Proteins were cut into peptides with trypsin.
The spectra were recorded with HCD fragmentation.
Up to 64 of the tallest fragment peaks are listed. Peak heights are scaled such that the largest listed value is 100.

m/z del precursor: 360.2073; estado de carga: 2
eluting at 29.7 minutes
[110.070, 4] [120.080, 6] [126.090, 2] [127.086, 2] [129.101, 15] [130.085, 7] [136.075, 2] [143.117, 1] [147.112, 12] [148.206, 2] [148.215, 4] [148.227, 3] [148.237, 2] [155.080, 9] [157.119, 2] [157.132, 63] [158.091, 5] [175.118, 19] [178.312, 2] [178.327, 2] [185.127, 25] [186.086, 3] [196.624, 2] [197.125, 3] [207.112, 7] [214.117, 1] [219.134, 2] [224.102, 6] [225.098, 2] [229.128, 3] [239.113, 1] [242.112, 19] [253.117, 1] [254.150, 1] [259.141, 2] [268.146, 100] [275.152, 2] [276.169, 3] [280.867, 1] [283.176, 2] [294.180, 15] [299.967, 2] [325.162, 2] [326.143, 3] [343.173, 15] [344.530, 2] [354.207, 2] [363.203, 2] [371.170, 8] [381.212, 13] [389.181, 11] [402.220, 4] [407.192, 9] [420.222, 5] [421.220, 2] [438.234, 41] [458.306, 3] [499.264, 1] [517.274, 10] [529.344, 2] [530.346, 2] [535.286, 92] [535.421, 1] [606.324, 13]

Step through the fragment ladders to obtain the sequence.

The neutral mass is 718.400 Da for the 2+ precursor at m/z 360.2073.

For the y series, read from the C-terminus and start from water plus a proton (19.018):
y1 147.112: +128.094 = K
y2 294.180: +147.068 = F
y3 381.212: +87.032 = S
y4 438.234: +57.022 = G
y5 535.286: +97.052 = P
y6 606.324: +71.038 = A
Last y ion to whole peptide (MH+): 113.08 = L/I

Answer: the peptide is LAPGSFK, with calculated mass 718.401 Da. The mass differences alone cannot distinguish L from I.

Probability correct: 99%
Interpreted peaks: y5++ at 268.146; y5 at 535.286; a2 at 157.132; y4 at 438.234; b2 at 185.127; int PGS at 242.112; y1-H2O at 129.101; y2 at 294.180; y3 at 381.212; y6 at 606.324; y1 at 147.112; int PGSF at 389.181; y5-H2O at 517.274; int PG at 155.080; y1-NH3 at 130.085; int PGS-H2O at 224.102; imm F at 120.080; y4-H2O at 420.222; y2-H2O at 276.169; y3-H2O at 363.203; y5-H2O++ at 259.141; int PG-CO at 127.086